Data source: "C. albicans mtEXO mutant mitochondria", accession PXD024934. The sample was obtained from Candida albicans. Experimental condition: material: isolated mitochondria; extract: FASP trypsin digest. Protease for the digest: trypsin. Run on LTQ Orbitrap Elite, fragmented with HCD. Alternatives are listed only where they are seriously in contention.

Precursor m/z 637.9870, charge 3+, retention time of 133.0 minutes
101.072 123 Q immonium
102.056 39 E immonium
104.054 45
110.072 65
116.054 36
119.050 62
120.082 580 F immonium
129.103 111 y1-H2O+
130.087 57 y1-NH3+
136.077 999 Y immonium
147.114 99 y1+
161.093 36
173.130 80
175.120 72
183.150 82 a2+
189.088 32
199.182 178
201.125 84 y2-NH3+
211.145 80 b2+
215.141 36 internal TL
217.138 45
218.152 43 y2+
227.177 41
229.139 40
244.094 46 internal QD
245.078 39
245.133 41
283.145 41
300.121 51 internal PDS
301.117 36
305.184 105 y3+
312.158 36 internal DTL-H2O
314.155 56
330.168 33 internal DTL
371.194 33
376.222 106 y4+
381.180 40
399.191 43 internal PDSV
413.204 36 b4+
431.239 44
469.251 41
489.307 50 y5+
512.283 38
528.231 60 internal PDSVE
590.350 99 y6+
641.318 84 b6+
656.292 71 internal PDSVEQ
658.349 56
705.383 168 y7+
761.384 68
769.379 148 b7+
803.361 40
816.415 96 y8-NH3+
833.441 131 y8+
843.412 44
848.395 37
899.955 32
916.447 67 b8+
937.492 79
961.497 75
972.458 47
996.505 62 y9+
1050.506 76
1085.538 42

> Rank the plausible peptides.
IPDSVEQFYQDTLASAK
How sure: secure

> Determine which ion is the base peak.
At m/z 136.077 the ion is Y immonium, which denotes the immonium ion of tyrosine.

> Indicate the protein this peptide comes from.
Fumarate reductase (OSM2, Q5AKX2), residues 67 to 83.